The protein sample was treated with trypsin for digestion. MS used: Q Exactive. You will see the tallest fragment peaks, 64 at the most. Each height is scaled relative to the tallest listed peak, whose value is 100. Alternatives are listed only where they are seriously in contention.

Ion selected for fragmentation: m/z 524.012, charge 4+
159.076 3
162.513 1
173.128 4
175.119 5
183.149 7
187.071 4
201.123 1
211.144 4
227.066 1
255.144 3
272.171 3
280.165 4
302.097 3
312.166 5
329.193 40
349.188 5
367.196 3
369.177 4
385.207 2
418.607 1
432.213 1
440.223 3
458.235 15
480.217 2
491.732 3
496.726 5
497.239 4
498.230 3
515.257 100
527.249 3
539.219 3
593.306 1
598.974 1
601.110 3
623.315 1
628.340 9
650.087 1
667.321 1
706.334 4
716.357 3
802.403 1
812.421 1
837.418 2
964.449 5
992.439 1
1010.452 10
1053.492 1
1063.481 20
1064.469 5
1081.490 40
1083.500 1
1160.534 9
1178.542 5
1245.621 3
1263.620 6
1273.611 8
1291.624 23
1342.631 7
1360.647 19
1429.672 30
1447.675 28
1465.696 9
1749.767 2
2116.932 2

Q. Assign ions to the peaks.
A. 159.076 = internal-GE-CO | 173.128 = internal-IS-CO | 175.119 = y1 | 183.149 = internal-PI-CO | 187.071 = internal-GE | 201.123 = internal-IS | 211.144 = internal-PI | 227.066 = b2-H2O | 255.144 = y2-NH3 | 272.171 = y2 | 302.097 = b3 | 312.166 = y3-NH3 | 329.193 = y3 | 349.188 = y7-H2O(2+) | 385.207 = internal-PISS | 440.223 = y4-H2O | 458.235 = y4 | 496.726 = b9-H2O(2+) | 498.230 = y5-NH3 | 515.257 = y5 | 628.340 = y6 | 802.403 = y8 | 992.439 = b9-H2O | 1010.452 = b9 | 1053.492 = a10 | 1063.481 = b10-H2O | 1064.469 = b10-NH3 | 1081.490 = b10 | 1160.534 = b11-H2O | 1178.542 = b11 | 1273.611 = b12-H2O | 1291.624 = b12 | 1360.647 = b13-H2O | 1447.675 = b14-H2O | 1465.696 = b14

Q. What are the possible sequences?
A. EN[Deamidated]GLKENSHAPISSLGEGPR (confidence 95%)

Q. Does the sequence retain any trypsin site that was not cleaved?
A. The number of missed sites is 1: after K5.

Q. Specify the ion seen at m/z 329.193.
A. You are looking at y3 at m/z 329.193, which corresponds to the last 3 residues (GPR), charge 1+.

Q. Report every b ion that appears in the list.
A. b3, b9, b10, b11, b12 and b14.

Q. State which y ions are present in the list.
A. y1, y2, y3, y4, y5, y6 and y8.